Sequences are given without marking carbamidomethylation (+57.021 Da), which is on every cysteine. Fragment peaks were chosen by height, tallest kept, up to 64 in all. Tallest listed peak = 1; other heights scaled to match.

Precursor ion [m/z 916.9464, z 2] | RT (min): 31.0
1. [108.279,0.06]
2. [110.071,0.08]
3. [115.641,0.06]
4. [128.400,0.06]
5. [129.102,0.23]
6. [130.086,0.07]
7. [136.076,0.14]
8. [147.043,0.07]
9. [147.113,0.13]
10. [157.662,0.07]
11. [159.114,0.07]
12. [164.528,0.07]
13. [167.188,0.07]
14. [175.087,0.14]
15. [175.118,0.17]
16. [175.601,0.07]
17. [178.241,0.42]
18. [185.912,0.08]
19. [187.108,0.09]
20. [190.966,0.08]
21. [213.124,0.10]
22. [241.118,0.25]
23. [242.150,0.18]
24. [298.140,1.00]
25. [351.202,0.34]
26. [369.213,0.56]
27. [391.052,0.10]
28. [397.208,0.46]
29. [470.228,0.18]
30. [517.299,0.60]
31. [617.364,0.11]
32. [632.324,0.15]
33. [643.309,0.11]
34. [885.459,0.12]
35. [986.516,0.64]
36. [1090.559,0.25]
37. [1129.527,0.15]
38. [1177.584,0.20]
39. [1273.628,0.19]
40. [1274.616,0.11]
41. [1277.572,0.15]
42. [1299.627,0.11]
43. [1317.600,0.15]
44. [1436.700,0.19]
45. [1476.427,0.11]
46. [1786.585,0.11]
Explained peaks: 147.113 (y1) | 517.299 (y5) | 632.324 (y6) | 986.516 (y9) | 1273.628 (y12) | 1436.700 (y13) | 241.118 (b2) | 298.140 (b3) | 397.208 (b4) | 129.102 (y1-H2O) | 130.086 (y1-NH3) | 643.309 (b6-H2O) | 213.124 (a2) | 369.213 (a4) | 470.228 (internal-DPEK) | 136.076 (imm. Y)
Best candidate: [Delta:H(2)C(2)]-VDGVYTADPEKDPTATK (highly likely)
Mods: an acetaldehyde adduct on the N-terminus | Theoretical neutral mass: 1831.8840 Da | Precursor mass error: -3.1 ppm | Bonds covered: 8 of 16 | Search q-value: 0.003 | From protein: Uridylate kinase (pyrH, A0A2D3LJI7) | Protein's organism: Prevotella intermedia | Observed mass: 1831.878 Da | Order taken from the database: V1-D2, T6-D8, P9-K11, P13-T16

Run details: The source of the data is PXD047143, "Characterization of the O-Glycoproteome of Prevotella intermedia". Organism(s): Prevotella intermedia ATCC 25611 = DSM 20706. The sample: strain: ATCC 25611. The proteins underwent trypsin digestion. Tandem mass spectra were obtained on Orbitrap Fusion Lumos by means of HCD fragmentation.